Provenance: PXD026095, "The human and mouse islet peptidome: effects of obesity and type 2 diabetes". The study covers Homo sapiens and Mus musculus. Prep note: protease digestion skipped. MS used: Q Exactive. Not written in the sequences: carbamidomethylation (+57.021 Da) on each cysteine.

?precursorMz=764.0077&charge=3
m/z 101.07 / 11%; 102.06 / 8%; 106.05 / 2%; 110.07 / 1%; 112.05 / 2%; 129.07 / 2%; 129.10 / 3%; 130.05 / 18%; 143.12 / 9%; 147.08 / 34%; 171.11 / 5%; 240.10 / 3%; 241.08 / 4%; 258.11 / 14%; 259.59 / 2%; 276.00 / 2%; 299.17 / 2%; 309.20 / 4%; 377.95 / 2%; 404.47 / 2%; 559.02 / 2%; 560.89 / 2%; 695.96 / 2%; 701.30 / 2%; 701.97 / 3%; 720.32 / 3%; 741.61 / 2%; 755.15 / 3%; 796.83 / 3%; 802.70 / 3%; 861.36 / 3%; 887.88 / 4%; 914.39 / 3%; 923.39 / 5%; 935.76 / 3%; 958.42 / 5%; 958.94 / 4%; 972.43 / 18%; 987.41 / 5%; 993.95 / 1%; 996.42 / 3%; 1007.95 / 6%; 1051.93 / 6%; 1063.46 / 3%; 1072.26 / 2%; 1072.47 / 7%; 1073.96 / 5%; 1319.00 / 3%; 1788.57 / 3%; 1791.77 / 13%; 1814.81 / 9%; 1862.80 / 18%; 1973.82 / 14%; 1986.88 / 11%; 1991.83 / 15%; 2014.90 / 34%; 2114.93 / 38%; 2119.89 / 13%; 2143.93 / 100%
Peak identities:
147.08 y1
1791.77 y15
1862.80 y16
1991.83 y17
996.42 y17++
2119.89 y18
171.11 b2
299.17 b3
1814.81 b16
972.43 b17++
2014.90 b18
1007.95 b18++
2143.93 b19
1072.47 b19++
129.07 y1-H2O
130.05 y1-NH3
258.11 y2-H2O
887.88 y15-NH3++
923.39 y16-NH3++
1973.82 y17-H2O
987.41 y17-H2O++
1051.93 y18-NH3++
1063.46 b19-H2O++
143.12 a2
101.07 Q immonium
102.06 E immonium
What it could be:
* GLQEAAEERESAREEEEAEQ (high)
Modified residues: none
Chemical formula: C90H144N28O42
Monoisotopic mass: 2288.9993 Da
Cleavages seen: 8 of 19
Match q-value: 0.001
Protein match: Neurosecretory protein VGF (VGF, O15240)
Protein's organism: Homo sapiens
Residues the ladder does not order: G1-L2, A6-E16